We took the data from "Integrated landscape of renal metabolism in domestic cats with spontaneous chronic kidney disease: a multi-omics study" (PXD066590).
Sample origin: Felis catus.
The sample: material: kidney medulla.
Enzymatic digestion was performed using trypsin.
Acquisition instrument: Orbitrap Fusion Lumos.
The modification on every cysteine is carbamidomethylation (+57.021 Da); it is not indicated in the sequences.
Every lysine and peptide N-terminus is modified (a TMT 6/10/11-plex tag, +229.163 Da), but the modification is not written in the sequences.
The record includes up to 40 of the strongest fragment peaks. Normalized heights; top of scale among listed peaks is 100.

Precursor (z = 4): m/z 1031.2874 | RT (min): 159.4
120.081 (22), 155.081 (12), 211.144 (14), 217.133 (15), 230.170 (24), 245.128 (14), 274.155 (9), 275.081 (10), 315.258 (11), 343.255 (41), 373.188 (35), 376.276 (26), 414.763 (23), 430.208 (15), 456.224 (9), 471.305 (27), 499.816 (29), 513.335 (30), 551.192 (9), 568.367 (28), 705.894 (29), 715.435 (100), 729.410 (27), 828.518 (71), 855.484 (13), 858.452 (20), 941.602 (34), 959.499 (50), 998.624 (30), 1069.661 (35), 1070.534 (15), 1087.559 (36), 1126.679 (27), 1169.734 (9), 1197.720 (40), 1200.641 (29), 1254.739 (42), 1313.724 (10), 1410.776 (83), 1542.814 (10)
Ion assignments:
* 376.276 = y1 +K
* 513.335 = y2 +H
* 729.410 = y4 +SE
* 858.452 = y5 +E
* 959.499 = y6 +T
* 1087.559 = y7 +Q
* 1200.641 = y8 +I
* 1313.724 = y9 +I
* 1410.776 = y10 +P
* 705.894 = y10++
* 343.255 = b1 +L
* 568.367 = b4 +PGA
* 715.435 = b5 +F
* 828.518 = b6 +I
* 941.602 = b7 +L
* 998.624 = b8 +G
* 1069.661 = b9 +A
* 1126.679 = b10 +G
* 1197.720 = b11 +A
* 1254.739 = b12 +G
* 1070.534 = y7-NH3
* 315.258 = a1
* 155.081 = int(PG)
* 211.144 = int(PI)
* 217.133 = int(PF-CO)
* 245.128 = int(PF)
* 275.081 = int(NC)
* 373.188 = int(PFQ)
* 430.208 = int(GPFQ)
* 551.192 = int(FNCE)
* 120.081 = F immonium
* 230.170 = whole tag
Proposed peptide: LPGAFILGAGAGPFQTVGFNCEFMPIIQTESEHK - high
Formula: C183[13C]8H291N43[15N]2O52S2
Precursor error: +1.1 ppm
Bond coverage: 19 of 33
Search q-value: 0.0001
Protein match: Chromosome 11 open reading frame 54 (CD1H11orf54, A0ABI7XIT2)
Position in protein: 72-105
Measured neutral mass: 4121.120 Da
Order not fixed by the main ion series: P2-A4, P13-M24, S31-E32